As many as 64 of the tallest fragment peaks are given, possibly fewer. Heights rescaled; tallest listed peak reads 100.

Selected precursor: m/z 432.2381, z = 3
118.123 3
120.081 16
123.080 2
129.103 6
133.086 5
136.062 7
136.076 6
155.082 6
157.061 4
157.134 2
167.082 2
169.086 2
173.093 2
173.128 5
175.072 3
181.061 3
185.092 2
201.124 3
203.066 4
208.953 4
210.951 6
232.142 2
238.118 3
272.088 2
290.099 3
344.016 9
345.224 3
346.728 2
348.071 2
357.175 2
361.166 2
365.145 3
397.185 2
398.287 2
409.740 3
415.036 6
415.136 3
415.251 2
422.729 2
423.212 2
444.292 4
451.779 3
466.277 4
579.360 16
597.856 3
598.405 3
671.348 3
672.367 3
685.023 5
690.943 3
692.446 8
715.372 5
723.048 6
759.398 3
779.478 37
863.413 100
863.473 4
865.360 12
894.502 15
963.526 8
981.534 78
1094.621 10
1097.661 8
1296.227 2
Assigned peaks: Y immonium = 136.076, a2 = 173.093, int SDS-H2O = 272.088, int SDS = 290.099, y5^2+ = 346.728, int LRK = 398.287, y3 = 466.277, y4 = 579.360, y5 = 692.446, y6 = 779.478, y7 = 894.502, y8-H2O = 963.526, y8 = 981.534, y9 = 1094.621
Top hit: EAISDSLLRKY, secure
Modifications: none; Precursor error: -0.3 ppm; Cleavages seen: 7 of 10; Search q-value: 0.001; From protein: ATP-dependent RNA helicase DHX33 (DHX33, Q9H6R0); Protein positions: 178-188; Species: Homo sapiens; Neutral mass: 1293.692 Da; Residues the ladder does not order: E1-A2, R9-Y11

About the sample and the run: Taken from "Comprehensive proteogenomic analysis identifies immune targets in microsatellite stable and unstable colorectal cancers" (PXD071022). organism=Homo sapiens. Enzyme field: none; sample not digested. The spectra were recorded on Orbitrap Ascend.